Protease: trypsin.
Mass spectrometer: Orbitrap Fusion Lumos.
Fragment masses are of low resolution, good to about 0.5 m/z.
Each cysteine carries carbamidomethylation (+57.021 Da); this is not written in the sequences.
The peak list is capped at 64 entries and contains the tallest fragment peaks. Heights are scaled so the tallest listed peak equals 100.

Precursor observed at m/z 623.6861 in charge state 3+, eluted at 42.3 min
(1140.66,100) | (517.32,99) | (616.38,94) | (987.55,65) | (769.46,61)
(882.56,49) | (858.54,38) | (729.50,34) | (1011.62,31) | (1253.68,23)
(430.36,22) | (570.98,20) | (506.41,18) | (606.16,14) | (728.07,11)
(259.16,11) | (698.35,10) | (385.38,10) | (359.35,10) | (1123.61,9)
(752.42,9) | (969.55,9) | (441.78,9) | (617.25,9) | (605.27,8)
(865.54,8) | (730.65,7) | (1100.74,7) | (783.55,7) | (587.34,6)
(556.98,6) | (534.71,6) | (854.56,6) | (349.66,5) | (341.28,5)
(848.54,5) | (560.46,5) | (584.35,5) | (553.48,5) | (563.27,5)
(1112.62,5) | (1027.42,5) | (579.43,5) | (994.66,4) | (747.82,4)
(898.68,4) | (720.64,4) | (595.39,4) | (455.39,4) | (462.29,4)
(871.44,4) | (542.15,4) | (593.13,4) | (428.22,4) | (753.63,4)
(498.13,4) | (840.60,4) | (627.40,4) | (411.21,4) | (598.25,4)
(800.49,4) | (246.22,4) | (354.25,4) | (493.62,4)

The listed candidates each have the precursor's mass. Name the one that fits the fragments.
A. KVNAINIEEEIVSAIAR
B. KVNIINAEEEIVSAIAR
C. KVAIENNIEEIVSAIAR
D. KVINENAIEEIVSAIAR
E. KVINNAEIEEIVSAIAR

D, which is KVINENAIEEIVSAIAR. In terms of matched b and y ions, the counts are 20 for A, 22 for B, 22 for C, 27 for D and 24 for E.

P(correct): 99%
Assigned peaks: y2+ 246.22, y5++ 259.16, y3+ 359.35, b7++ 385.38, y4+ 430.36, b8++ 441.78, b4+ 455.39, b9++ 506.41, y5+ 517.32, b10++ 570.98, b5+ 584.35, y6+ 616.38, y6+ isotope 617.25, b11++ 627.40, b6+ 698.35, b13++ 720.64, y7+ 729.50, y7+ isotope 730.65, b7-NH3+ 752.42, b7+ 769.46, y8+ 858.54, b8-NH3+ 865.54, b8+ 882.56, y9-H2O+ 969.55, y9+ 987.55, b9+ 1011.62, y10+ 1100.74, b10-NH3+ 1123.61, b10+ 1140.66, b11+ 1253.68